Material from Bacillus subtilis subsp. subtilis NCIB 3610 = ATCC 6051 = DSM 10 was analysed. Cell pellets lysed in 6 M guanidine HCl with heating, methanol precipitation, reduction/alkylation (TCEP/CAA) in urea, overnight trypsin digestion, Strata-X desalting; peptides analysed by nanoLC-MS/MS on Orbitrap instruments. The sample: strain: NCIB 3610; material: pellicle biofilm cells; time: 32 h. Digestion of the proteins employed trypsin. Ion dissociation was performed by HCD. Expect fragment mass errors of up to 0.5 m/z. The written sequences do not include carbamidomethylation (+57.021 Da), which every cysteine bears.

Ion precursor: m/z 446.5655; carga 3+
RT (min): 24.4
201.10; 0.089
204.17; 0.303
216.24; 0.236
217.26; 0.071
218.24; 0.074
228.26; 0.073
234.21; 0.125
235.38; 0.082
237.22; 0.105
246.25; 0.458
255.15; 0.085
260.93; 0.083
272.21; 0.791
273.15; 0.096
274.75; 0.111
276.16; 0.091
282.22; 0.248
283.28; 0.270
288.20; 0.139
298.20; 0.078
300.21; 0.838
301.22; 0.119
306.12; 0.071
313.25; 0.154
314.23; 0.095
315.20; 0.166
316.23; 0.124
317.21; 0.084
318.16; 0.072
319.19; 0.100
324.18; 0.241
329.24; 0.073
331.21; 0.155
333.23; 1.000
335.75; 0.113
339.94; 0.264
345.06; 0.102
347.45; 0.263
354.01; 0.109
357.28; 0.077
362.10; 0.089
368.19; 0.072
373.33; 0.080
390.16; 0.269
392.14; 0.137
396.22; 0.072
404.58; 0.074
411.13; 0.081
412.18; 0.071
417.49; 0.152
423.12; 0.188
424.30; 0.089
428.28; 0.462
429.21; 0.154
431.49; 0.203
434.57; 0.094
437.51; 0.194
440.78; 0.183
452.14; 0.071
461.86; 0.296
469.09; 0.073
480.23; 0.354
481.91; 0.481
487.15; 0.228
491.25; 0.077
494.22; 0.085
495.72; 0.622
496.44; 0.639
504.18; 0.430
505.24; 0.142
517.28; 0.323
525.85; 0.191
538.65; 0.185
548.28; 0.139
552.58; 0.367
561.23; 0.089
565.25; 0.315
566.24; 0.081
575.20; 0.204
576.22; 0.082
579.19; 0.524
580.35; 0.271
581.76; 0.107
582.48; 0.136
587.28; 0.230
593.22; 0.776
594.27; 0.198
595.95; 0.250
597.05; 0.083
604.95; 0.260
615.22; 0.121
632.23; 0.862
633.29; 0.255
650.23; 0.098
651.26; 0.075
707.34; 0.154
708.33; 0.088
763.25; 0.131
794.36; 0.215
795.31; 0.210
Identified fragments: 204.17 y2, 333.23 y3, 390.16 y4, 504.18 y5, 575.20 y6, 632.23 y7, 324.18 b3, 423.12 b4, 480.23 b5, 593.22 b6, 487.15 y5-NH3, 306.12 b3-H2O, 505.24 y5 iso1, 576.22 y6 iso1, 594.27 b6 iso1, 633.29 y7 iso1
Best candidate: GEHVGLIGANGEGK (confident)
Modified residues: none
Chemical formula: C56H92N18O20
Theoretical neutral mass: 1336.6735 Da
Error: +0.9 ppm
Matched intensity: 27%
Bond coverage: 10 of 13
Observed mass: 1336.675 Da
Stretches of unproven order: G1-H3, G13-K14